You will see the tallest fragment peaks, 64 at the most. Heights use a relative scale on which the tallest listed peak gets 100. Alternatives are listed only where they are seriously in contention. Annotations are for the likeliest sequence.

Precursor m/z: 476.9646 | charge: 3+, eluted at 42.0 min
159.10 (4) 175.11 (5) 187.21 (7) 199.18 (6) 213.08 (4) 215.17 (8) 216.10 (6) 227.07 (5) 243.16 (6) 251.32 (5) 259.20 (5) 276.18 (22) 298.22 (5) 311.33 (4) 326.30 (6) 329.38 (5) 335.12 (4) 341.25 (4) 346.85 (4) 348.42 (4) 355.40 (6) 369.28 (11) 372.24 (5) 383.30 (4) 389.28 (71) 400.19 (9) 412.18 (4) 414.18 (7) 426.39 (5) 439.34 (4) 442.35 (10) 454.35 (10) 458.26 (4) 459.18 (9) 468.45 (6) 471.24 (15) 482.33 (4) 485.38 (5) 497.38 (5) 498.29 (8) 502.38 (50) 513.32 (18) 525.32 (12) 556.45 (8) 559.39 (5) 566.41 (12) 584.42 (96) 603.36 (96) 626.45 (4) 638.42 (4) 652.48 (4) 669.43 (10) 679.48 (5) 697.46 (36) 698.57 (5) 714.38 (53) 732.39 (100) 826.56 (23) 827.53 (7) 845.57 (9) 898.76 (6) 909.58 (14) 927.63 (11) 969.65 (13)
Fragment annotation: y6 at 732.39; y5 at 603.36; b6 at 584.42; y3 at 389.28; y4 at 502.38; b7 at 697.46; b8 at 826.56; y2 at 276.18; b5 at 513.32; p-H2O+++ at 471.24; b9-H2O at 909.58; y9-H2O at 969.65; b6-H2O at 566.41; b9 at 927.63; b4 at 442.35; y8++ at 459.18; y7 at 845.57; b2-NH3 at 199.18; b7-H2O at 679.48; y1 at 175.11; y2-NH3 at 259.20; y3-NH3 at 372.24; b3 at 329.38; b7 13C at 698.57; b3-H2O at 311.33
Proposed peptide: SKLLAAIETLLTR [99%]
Modified residues: none | Theoretical neutral mass: 1427.8712 Da | Error: +0.6 ppm | Observed mass: 1427.872 Da | Residues the ladder does not order: S1-L3

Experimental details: Recorded for this sample: run type: fraction series; organism: Candidatus Nanohaloarchaeum antarcticus with Halorubrum lacusprofundi (enrichment co-culture); material: cells (whole cell protein extract); extract: SDS-PAGE gel slice, in-gel trypsin digest; fraction: gel slice below 52 kDa. Enzymatic digestion was performed using trypsin. Instrument used: Orbitrap Fusion Lumos. Fragment tolerance: 0.5 m/z.